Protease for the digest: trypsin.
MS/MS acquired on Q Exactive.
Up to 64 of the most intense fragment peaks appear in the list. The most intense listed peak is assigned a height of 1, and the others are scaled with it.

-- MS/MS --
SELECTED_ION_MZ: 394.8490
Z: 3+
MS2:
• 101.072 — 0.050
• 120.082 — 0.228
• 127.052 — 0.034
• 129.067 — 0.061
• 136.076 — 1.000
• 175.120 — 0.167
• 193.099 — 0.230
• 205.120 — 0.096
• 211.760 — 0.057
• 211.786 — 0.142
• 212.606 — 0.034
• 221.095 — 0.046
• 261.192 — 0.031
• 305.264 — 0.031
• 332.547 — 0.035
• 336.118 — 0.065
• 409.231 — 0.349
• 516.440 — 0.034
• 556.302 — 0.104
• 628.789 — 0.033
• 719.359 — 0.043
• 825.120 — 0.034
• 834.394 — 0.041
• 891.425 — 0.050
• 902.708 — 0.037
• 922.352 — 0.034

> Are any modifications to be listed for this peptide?
No, there is none to report.

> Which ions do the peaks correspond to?
175.120 -> y1, 409.231 -> y3, 205.120 -> y3++, 556.302 -> y4, 834.394 -> y6, 129.067 -> b2, 101.072 -> a2, 193.099 -> internal GY-CO, 221.095 -> internal GY, 336.118 -> internal YGD, 120.082 -> imm. F, 136.076 -> imm. Y

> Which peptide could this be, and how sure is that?
AGYGDYFPHR [0.99]

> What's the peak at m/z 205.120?
The ion y3++ gives the peak at m/z 205.120; it corresponds to the last 3 residues (PHR), charge 2+.

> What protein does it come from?
Putative dipeptidase YkvY (ykvY, O31689), residues 285 to 294.

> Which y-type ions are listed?
y1, y3, y4 and y6.

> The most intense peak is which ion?
mz=136.076; ion=imm. Y; description=the immonium ion of tyrosine